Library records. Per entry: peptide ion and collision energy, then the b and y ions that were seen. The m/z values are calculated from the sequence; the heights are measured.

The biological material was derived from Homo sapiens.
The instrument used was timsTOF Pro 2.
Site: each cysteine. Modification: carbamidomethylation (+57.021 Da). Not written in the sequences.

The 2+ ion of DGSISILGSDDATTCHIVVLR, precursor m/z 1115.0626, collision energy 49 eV
460.204	61	b5+
486.340	66	y4+
686.372	64	b7+
896.513	100	y7+
945.452	50	b10+
1169.646	43	y10+
1486.732	50	y13+

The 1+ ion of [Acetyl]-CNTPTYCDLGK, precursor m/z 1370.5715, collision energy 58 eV
432.245	16	y4+
592.276	96	y5+
616.240	100	b5+
755.339	41	y6+
953.440	61	y8+
1054.360	37	b8+
1054.487	14	y9+
1167.445	30	b9+
1168.530	16	y10+

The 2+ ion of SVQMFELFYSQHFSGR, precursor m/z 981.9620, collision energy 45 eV
315.166	100	b3+
446.207	49	b4+
466.241	67	y4+
593.275	42	b5+
603.300	89	y5+
722.318	27	b6+
731.358	14	y6+
818.390	33	y7+
835.402	16	b7+
981.454	13	y8+
982.470	96	b8+
1128.522	28	y9+
1241.606	14	y10+
1370.649	68	y11+
1497.683	18	b12+
1517.717	49	y12+
1648.758	42	y13+

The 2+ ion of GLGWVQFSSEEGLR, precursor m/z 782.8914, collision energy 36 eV
228.134	15	b3+
345.224	22	y3+
414.214	60	b4+
474.267	32	y4+
513.282	53	b5+
603.310	10	y5+
641.341	17	b6+
690.342	74	y6+
777.374	98	y7+
788.409	6	b7+
875.441	5	b8+
924.442	100	y8+
962.473	5	b9+
1052.501	93	y9+
1151.569	72	y10+
1220.558	16	b11+
1337.648	22	y11+
1394.670	13	y12+

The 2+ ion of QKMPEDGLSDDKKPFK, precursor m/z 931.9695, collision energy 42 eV
388.201	43	b3+
391.234	54	y3+
485.254	85	b4+
519.329	48	y4+
614.297	74	b5+
647.424	100	y5+
729.324	19	b6+
899.429	46	b8+
1134.615	89	y10+
1216.515	20	b11+
1475.738	100	y13+
1606.778	19	y14+